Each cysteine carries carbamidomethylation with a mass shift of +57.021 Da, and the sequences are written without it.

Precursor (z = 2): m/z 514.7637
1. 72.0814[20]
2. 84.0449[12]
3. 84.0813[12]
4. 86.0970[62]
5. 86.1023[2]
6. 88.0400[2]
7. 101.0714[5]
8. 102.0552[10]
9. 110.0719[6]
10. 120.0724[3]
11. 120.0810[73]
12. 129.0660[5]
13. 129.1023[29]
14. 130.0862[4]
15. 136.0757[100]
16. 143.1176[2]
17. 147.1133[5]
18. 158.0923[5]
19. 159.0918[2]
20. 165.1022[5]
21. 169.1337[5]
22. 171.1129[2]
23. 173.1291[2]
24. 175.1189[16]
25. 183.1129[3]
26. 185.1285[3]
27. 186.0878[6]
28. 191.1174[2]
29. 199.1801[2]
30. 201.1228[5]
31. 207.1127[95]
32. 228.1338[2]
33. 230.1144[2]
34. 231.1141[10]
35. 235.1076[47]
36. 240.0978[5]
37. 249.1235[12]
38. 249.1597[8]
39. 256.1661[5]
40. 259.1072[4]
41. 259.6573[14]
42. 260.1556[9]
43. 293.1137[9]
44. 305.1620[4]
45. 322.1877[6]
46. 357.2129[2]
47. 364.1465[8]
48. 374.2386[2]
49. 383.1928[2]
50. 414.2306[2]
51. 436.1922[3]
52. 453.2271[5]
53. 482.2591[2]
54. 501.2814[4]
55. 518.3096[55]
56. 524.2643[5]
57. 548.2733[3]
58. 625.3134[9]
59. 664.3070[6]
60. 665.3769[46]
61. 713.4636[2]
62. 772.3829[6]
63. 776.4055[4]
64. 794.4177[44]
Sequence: AYEFPVFR (very strong)
PTMs: none
Molecular formula: C51H69N11O12
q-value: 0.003
Measured neutral mass: 1027.513 Da
Order taken from the database: A1-Y2, P5-V6
Matched peaks:
1. 72.0814[20] (immonium V)
2. 84.0449[12] (immonium E-H2O)
3. 84.0813[12] (none)
4. 86.0970[62] (none)
5. 86.1023[2] (none)
6. 88.0400[2] (none)
7. 101.0714[5] (none)
8. 102.0552[10] (immonium E)
9. 110.0719[6] (none)
10. 120.0724[3] (none)
11. 120.0810[73] (immonium F)
12. 129.0660[5] (none)
13. 129.1023[29] (none)
14. 130.0862[4] (none)
15. 136.0757[100] (immonium Y)
16. 143.1176[2] (none)
17. 147.1133[5] (none)
18. 158.0923[5] (y1-NH3)
19. 159.0918[2] (none)
20. 165.1022[5] (none)
21. 169.1337[5] (none)
22. 171.1129[2] (none)
23. 173.1291[2] (none)
24. 175.1189[16] (y1)
25. 183.1129[3] (none)
26. 185.1285[3] (none)
27. 186.0878[6] (none)
28. 191.1174[2] (none)
29. 199.1801[2] (none)
30. 201.1228[5] (none)
31. 207.1127[95] (a2)
32. 228.1338[2] (none)
33. 230.1144[2] (none)
34. 231.1141[10] (none)
35. 235.1076[47] (b2)
36. 240.0978[5] (none)
37. 249.1235[12] (none)
38. 249.1597[8] (none)
39. 256.1661[5] (none)
40. 259.1072[4] (none)
41. 259.6573[14] (y4 2+)
42. 260.1556[9] (none)
43. 293.1137[9] (int. YE)
44. 305.1620[4] (y2-NH3)
45. 322.1877[6] (y2)
46. 357.2129[2] (none)
47. 364.1465[8] (b3)
48. 374.2386[2] (none)
49. 383.1928[2] (none)
50. 414.2306[2] (none)
51. 436.1922[3] (none)
52. 453.2271[5] (none)
53. 482.2591[2] (none)
54. 501.2814[4] (y4-NH3)
55. 518.3096[55] (y4)
56. 524.2643[5] (none)
57. 548.2733[3] (none)
58. 625.3134[9] (none)
59. 664.3070[6] (none)
60. 665.3769[46] (y5)
61. 713.4636[2] (none)
62. 772.3829[6] (none)
63. 776.4055[4] (y6-H2O)
64. 794.4177[44] (y6)

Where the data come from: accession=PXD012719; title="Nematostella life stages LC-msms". Sample from Nematostella vectensis. Proteins were proteolysed with trypsin. The instrument was Q Exactive. Fragment peaks have been charge-reduced to 1+ wherever their charge could be determined.